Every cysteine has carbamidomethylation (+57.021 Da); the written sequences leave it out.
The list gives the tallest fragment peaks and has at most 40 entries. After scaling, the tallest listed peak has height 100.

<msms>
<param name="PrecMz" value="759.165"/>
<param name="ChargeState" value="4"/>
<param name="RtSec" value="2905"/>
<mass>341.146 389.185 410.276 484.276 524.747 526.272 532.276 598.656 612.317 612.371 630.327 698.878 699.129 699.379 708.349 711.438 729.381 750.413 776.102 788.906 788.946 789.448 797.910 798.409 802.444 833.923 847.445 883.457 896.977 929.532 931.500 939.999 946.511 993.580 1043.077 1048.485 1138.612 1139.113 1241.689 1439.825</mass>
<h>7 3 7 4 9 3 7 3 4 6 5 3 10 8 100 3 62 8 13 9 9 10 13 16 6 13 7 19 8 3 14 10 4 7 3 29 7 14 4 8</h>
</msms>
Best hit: LQGSMLKPSSLVVVHPLAKPGADPCLYR
Estimated confidence: 0.90
Other candidates: none in contention
Calculated mass: 3032.6304 Da; Matched intensity: 84%; Backbone bonds with an ion: 11 of 27; Protein: Pro-epidermal growth factor (Egf, P01132); Protein's organism: Mus musculus; Measured neutral mass: 3032.631 Da
Annotation: 341.146 (PGAD internal); 389.185 (GSML internal); 410.276 (PLAK internal); 484.276 (PSSLV internal); 524.747 (y9^2); 532.276 (y14^3); 612.317 (b6-18); 630.327 (b6); 698.878 (y26^4); 699.129 (y26^4 isotope); 699.379 (y26^4 2nd isotope); 708.349 (y5); 729.381 (y13^2); 776.102 (b23^3); 788.906 (y14-18^2); 788.946 (b15^2); 789.448 (b15^2 isotope); 797.910 (y14^2); 798.409 (y14^2 isotope); 847.445 (y15^2); 896.977 (y16^2); 929.532 (b18^2); 931.500 (y26^3); 946.511 (y17^2); 993.580 (b19^2); 1048.485 (y9); 1138.612 (y21^2); 1139.113 (y21^2 isotope); 1241.689 (b12); 1439.825 (b14)

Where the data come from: The specimen is from Mus musculus. Conditions of this sample: genotype: humanized sickle cell disease (Townes); material: urinary exosomes. The digesting enzyme was trypsin. Instrument used: LTQ Orbitrap. Fragmentation used: CID.